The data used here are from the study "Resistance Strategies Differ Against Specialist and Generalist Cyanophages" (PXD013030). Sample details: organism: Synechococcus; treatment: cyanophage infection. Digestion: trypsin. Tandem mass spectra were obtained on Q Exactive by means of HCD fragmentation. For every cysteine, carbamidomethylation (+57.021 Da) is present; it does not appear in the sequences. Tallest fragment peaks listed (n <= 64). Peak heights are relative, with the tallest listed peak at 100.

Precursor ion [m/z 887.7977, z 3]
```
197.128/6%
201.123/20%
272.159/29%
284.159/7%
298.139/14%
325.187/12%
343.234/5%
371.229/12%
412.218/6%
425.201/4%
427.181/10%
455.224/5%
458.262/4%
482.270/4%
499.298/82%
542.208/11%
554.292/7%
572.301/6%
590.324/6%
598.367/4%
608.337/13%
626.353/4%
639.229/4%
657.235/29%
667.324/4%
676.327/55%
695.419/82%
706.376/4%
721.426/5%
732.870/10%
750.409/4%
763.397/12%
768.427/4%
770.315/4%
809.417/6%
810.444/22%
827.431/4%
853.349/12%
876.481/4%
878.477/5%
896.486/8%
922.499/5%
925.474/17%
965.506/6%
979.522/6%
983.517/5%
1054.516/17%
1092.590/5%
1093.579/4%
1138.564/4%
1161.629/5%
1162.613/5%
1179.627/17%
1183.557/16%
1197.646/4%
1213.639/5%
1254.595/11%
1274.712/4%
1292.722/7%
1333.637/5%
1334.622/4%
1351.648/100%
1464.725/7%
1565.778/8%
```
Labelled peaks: y4 = 499.298; y5 +V = 598.367; y6 +P = 695.419; y7 +D = 810.444; y8 +D = 925.474; y9 +E = 1054.516; y10 +E = 1183.557; y11 +A = 1254.595; y12 +P = 1351.648; y12^2 = 676.327; y13 +L = 1464.725; y13^2 = 732.870; y14 +T = 1565.778; b2 +SI = 201.123; b3 +A = 272.159; b4 +V = 371.229; b5 +S = 458.262; b6 +N = 572.301; b8 +PV = 768.427; b9 +Q = 896.486; b10 +S = 983.517; b12 +LT = 1197.646; y4-NH3 = 482.270; y12-H2O = 1333.637; y12-NH3 = 1334.622; y12-H2O^2 = 667.324; b6-H2O = 554.292; b8-H2O = 750.409; b9-H2O = 878.477; b10-H2O = 965.506; b12-H2O = 1179.627; b13-H2O = 1292.722; a4 = 343.234; int. PV = 197.128; int. PAE = 298.139; int. PVQ = 325.187; int. PVQS = 412.218; int. PAEE = 427.181; int. PAEED = 542.208; int. PVQSLT = 626.353; int. PAEEDD = 657.235
Suggested sequence: SIAVSNPVQSLTLPAEEDDPVPNLR
Estimated confidence: very high
Modified residues: none | Calculated mass: 2660.3657 Da | Precursor mass error: +2.1 ppm | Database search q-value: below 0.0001 | Observed mass: 2660.371 Da